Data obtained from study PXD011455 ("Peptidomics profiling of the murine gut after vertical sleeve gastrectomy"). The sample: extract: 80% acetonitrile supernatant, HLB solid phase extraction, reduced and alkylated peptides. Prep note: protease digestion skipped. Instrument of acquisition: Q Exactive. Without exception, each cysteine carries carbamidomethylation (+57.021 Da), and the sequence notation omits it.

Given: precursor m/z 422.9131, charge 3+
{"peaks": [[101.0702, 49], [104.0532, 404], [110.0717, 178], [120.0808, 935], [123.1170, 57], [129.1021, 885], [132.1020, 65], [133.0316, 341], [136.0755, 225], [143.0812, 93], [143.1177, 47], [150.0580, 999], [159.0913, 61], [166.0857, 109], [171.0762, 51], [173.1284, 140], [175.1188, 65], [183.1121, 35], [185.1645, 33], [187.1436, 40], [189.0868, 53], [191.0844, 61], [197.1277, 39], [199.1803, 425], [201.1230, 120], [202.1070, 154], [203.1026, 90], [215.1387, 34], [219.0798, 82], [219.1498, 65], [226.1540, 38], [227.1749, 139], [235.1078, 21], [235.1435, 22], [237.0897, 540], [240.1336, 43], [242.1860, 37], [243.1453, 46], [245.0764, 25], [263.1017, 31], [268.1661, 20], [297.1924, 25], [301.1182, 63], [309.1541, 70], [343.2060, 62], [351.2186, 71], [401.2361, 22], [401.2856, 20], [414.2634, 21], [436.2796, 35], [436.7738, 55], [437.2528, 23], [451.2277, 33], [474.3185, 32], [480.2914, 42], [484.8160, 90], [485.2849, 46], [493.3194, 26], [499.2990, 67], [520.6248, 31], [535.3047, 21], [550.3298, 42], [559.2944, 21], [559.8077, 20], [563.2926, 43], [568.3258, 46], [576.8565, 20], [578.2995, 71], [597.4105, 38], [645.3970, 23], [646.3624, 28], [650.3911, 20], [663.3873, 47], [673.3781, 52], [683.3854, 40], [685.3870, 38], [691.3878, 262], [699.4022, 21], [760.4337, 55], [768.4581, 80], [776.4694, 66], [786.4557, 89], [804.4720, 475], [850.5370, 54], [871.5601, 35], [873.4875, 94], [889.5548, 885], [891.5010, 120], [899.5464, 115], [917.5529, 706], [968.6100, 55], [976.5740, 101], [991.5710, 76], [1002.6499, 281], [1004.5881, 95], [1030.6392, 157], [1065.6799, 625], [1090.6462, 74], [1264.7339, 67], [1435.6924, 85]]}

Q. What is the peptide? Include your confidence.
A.
1. ILKHTGPGILSM: 0.99

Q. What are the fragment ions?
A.
104.0532 Imm-M
110.0717 Imm-H
150.0580 y1
199.1803 a2
219.0798 y2-H2O
227.1749 b2
237.0897 y2
268.1661 internal-PGI
297.1924 b5^2+
474.3185 b4-H2O
480.2914 internal-LKHT
550.3298 b11-H2O^2+
650.3911 b6
786.4557 b8-H2O
804.4720 b8
889.5548 a9
899.5464 b9-H2O
917.5529 b9
1002.6499 a10
1030.6392 b10

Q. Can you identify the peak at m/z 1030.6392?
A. That peak, m/z 1030.6392, is b10: the first 10 residues (ILKHTGPGIL), charge 1+.

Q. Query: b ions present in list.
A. b2, b5, b6, b8, b9 and b10.